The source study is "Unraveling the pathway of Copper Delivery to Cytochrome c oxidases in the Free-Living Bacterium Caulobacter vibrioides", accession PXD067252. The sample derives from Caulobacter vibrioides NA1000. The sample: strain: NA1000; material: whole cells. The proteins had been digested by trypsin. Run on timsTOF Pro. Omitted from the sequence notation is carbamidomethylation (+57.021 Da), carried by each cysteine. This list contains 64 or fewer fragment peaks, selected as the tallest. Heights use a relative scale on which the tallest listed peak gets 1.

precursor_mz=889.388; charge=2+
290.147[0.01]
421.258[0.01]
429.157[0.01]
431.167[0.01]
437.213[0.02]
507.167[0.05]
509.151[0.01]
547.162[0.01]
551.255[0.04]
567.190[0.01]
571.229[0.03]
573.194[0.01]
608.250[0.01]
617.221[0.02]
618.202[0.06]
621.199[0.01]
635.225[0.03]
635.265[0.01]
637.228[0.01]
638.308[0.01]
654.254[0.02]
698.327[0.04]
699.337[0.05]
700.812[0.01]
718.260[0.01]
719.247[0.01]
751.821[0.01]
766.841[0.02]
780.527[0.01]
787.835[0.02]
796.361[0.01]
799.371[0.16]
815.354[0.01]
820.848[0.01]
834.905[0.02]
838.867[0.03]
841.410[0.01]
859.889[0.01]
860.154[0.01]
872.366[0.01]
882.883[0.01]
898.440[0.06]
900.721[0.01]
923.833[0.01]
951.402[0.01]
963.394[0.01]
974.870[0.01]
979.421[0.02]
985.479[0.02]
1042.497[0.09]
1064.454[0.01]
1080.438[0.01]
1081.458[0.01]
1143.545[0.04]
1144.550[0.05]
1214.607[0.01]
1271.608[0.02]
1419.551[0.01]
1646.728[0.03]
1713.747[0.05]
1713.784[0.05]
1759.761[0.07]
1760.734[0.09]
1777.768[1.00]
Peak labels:
- y2 +DR, 290.147
- y3 +F, 437.213
- y4 +N, 551.255
- y5 +F, 698.327
- y6 +T, 799.371
- y7 +V, 898.440
- y8 +S, 985.479
- y9 +G, 1042.497
- y10 +T, 1143.545
- y12 +GA, 1271.608
- y14(2+) +NM(ox), 766.841
- y16 +GG, 1646.728
- b5, 507.167
- b7 +GA, 635.225
- b12, 1080.438
- y13-18(2+), 700.812
- y16-17(2+), 815.354
- b6-17, 547.162
- b7-64, 571.229
- b7-18, 617.221
- b7-17, 618.202
- b8-18, 718.260
- b8-17, 719.247
- parent, 1777.768
- y10 iso1, 1144.550
Assignment: MGGNM(ox)GATGSVTFNFDR
Probability: 95%
Could also be: none in contention
PTMs: oxidation on M5; Calculated mass: 1776.7560 Da; Backbone bonds with an ion: 12 of 16; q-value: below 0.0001; Stretches of unproven order: N4-M5, G6-A7, D16-R17